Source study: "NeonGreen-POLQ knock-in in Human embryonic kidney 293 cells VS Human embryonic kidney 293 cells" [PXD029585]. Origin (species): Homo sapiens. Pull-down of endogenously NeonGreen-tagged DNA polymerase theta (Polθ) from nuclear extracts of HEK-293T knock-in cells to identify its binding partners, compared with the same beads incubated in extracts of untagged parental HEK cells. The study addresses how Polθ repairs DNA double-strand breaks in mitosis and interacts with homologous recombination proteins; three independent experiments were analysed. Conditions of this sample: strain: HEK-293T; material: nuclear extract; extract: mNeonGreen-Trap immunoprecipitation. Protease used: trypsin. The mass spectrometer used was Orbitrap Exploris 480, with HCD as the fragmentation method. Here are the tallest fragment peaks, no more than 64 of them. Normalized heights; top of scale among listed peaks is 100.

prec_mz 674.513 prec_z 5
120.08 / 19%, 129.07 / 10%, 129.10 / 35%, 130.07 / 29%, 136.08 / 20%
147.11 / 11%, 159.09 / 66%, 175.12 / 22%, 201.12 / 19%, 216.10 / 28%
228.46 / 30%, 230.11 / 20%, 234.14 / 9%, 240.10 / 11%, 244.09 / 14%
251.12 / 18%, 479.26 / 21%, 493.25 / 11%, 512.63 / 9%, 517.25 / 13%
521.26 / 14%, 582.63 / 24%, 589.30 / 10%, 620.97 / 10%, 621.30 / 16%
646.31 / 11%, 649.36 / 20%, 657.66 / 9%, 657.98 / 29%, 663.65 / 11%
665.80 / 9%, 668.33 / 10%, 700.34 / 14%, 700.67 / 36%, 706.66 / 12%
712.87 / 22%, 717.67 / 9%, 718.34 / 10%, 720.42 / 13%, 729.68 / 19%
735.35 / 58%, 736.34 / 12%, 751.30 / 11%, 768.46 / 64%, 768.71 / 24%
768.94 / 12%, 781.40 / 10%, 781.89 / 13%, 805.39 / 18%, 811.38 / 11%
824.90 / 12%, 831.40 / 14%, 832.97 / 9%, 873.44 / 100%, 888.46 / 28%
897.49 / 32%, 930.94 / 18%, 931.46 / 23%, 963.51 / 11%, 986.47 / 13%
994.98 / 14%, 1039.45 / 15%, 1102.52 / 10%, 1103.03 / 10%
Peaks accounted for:
175.12 → y1
712.87 → y12(2+)
781.40 → y13(2+)
521.26 → y13(3+)
824.90 → y14(2+)
873.44 → y15(2+)
582.63 → y15(3+)
930.94 → y16(2+)
620.97 → y16(3+)
994.98 → y17(2+)
663.65 → y17(3+)
1102.52 → y19(2+)
735.35 → y19(3+)
811.38 → y21(3+)
751.30 → b6
986.47 → y17-17(2+)
251.12 → a2
120.08 → immonium F
159.09 → immonium W
781.89 → y13(2+) 13C
Shortlist:
  MFNEQTWEVSQQDPSHGEVGEHKDRIER: 90%
Formula: C142H214N44O50S | Calculated mass: 3367.5276 Da | Matched intensity: 38% | Backbone bonds with an ion: 10 of 27 | Taxon: Homo sapiens | Observed mass: 3367.529 Da | Order not fixed by the main ion series: M1-T6, E8-V9, S10-Q11, G17-E27